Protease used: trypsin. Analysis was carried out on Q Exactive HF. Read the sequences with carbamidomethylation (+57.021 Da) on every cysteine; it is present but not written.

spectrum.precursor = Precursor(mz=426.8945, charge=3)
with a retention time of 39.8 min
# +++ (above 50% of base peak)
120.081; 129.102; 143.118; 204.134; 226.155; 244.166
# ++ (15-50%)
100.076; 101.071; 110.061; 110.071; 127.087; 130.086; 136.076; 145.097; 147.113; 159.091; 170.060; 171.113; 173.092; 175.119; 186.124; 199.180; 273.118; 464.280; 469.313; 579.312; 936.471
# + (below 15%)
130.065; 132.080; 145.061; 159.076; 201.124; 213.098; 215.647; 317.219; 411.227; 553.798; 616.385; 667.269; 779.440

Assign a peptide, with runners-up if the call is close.
ATGLDNKDFLGK, 0.99

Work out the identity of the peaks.
m/z 120.081: immonium F
m/z 129.102: y1-H2O
m/z 130.086: y1-NH3
m/z 145.097: a2
m/z 147.113: y1
m/z 173.092: b2
m/z 186.124: y2-H2O
m/z 204.134: y2
m/z 317.219: y3
m/z 411.227: y7++
m/z 464.280: y4
m/z 553.798: y10++
m/z 579.312: y5
m/z 936.471: y8

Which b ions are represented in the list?
b2.